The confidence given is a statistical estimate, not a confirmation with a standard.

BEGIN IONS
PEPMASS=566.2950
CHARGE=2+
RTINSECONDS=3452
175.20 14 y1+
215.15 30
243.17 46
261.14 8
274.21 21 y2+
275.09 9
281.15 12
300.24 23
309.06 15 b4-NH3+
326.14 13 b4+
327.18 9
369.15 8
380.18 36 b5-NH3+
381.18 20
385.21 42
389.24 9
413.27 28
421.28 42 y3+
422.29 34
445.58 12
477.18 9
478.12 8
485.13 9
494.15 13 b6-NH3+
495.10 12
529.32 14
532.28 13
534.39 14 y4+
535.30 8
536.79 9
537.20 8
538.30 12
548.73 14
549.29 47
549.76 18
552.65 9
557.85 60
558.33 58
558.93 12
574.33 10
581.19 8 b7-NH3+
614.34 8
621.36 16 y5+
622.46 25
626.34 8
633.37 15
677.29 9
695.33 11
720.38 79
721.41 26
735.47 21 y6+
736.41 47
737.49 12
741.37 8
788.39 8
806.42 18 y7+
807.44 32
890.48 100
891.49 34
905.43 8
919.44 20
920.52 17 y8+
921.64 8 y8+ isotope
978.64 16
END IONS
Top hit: GPGNANSLFVR
Chance of being right: 99%
Calculated monoisotopic mass: 1130.5833 Da; Precursor error: -6.9 ppm; Intensity explained: 19%; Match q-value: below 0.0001; From protein: Translocon-associated protein subunit beta (AB1Y20_020330, A0AB34JX24); Protein positions: 63-73; Organism: Prymnesium parvum; Measured neutral mass: 1130.575 Da

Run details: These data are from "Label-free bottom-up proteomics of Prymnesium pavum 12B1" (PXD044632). Species: Prymnesium parvum. Experimental condition: strain: 12B1; material: lyophilized cell pellet; extract: tryptic peptides (urea/SDS lysate). Digestion: trypsin. The measurements used Orbitrap Fusion as the mass spectrometer and CID for fragmentation. Fragment masses are of low resolution, good to about 0.5 m/z.